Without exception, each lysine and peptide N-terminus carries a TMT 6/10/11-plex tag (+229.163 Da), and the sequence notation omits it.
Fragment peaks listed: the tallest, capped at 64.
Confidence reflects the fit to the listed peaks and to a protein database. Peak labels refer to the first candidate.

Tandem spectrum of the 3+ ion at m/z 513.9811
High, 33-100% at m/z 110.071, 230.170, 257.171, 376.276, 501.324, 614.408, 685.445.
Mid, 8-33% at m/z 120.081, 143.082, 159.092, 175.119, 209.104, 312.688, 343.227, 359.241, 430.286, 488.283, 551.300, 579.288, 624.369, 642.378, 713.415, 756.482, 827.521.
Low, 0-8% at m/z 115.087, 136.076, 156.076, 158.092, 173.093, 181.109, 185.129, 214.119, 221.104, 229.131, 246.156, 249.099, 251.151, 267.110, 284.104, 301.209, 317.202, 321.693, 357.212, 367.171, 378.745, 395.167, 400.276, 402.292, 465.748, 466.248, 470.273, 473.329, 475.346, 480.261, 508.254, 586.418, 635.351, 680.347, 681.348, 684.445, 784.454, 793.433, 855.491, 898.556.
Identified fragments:
376.276,y1+ +K
257.171,y2++ +H
642.378,y3+ +E
321.693,y3++
713.415,y4+ +A
357.212,y4++
784.454,y5+ +A
855.491,y6+ +A
317.202,b1+ +S
430.286,b2+ +L
501.324,b3+ +A
614.408,b4+ +L
685.445,b5+ +A
756.482,b6+ +A
827.521,b7+ +A
898.556,b8+ +A
624.369,y3-H2O+
312.688,y3-H2O++
402.292,a2+
473.329,a3+
586.418,a4+
115.087,internal AA-CO
143.082,internal AA
185.129,internal LA
214.119,internal AAA
249.099,internal EH-H2O
267.110,internal EH
110.071,Imm-H
230.170,tag ion
Matches:
1) SLALAAAAEHK: 99%
Modified residues: only the fixed ones
Formula: C63[13C]8H120N16[15N]2O19
Theoretical neutral mass: 1538.9186 Da
Bond coverage: 10 of 10
Measured neutral mass: 1538.921 Da
Residues the ladder does not order: none

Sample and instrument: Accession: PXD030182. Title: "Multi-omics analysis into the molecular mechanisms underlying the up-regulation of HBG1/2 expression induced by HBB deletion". Sampled organism(s): Homo sapiens. The sample: strain: HUDEP2; material: cells; mixed conditions: wild type and HBB knockout. Proteolysis: trypsin. Spectra were acquired by HCD fragmentation; the instrument was LTQ Orbitrap.